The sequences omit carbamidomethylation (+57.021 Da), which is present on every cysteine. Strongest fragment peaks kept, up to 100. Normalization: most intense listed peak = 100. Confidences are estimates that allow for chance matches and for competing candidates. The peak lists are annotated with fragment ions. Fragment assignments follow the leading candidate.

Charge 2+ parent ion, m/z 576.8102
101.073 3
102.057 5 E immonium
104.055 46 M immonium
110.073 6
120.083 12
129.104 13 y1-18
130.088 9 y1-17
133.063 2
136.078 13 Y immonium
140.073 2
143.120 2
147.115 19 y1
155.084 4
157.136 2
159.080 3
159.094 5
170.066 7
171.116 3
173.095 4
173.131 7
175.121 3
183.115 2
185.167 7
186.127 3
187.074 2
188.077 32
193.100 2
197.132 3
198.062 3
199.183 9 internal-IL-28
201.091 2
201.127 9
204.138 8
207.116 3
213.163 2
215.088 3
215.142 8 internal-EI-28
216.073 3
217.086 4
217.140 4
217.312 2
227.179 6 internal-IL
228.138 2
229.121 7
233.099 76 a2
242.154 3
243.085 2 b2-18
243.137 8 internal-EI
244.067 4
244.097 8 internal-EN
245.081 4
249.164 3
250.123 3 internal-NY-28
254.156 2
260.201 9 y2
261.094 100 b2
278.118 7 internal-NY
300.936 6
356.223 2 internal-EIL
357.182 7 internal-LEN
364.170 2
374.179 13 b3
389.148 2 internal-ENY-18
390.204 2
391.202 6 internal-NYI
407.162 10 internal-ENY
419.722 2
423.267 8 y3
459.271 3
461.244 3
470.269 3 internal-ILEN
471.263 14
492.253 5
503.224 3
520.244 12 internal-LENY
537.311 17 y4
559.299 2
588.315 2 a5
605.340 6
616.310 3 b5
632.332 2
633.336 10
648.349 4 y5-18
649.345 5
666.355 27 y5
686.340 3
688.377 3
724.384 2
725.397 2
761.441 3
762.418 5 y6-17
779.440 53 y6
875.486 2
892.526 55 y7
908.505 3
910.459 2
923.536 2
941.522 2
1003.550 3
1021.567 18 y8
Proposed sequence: MEILENYIK
Match confidence: 99%
Precursor mass error: +14.0 ppm
Explained intensity: 68%
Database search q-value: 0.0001
Observed mass: 1151.606 Da

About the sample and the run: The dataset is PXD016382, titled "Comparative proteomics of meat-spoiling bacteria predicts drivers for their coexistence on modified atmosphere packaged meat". Experimental condition: material: bacterial cells; medium: meat simulation medium; time: exponential growth phase. Digestion of the proteins employed trypsin. Note that the data were acquired on Q Exactive HF-X with HCD fragmentation.